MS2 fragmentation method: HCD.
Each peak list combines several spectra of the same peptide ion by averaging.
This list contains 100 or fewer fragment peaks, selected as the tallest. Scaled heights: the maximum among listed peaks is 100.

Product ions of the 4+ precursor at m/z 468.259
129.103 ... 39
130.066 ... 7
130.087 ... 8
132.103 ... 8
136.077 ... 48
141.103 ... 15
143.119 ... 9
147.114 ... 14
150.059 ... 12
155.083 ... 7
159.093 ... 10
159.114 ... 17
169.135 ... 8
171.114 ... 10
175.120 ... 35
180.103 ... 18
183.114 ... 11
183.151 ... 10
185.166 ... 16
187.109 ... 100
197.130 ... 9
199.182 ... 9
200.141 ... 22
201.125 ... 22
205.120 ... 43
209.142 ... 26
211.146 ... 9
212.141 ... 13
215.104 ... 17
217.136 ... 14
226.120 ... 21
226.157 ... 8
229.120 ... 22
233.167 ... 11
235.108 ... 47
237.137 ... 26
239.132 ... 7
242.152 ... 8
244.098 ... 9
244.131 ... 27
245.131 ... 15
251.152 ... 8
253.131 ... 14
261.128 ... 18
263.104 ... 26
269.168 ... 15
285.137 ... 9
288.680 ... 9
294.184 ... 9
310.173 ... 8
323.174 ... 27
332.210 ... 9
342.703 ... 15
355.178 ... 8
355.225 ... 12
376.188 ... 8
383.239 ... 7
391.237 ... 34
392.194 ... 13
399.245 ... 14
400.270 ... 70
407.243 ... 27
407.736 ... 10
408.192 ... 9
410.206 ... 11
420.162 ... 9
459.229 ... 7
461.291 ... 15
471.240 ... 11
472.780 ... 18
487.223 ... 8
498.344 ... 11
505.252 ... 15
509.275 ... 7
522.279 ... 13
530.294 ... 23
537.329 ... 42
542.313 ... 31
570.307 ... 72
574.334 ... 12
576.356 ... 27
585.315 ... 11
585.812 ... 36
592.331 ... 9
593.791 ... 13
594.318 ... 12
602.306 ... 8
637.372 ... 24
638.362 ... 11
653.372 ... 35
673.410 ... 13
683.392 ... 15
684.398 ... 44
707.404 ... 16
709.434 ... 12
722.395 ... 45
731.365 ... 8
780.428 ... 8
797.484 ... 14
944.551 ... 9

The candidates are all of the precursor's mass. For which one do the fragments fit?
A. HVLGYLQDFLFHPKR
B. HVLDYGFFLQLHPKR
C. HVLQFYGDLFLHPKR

Selected: A, HVLGYLQDFLFHPKR. b and y ions matched to peaks: 16 for A, 5 for B and 7 for C.

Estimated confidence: 99%
Assigned peaks: 136.08 imm Y | 175.12 y1 | 209.14 a2 | 237.14 b2 | 269.17 y4 2+ | 332.21 b3-H2O | 342.70 y5 2+ | 376.19 int(DFL) | 383.24 y3-NH3 | 399.25 y6 2+ | 400.27 y3 | 407.24 b4 | 472.78 y7 2+ | 530.29 y8 2+ | 537.33 y4 | 542.31 a5 | 570.31 b5 | 585.81 y9-NH3 2+ | 594.32 y9 2+ | 683.39 b6 | 684.40 y5 | 797.48 y6 | 944.55 y7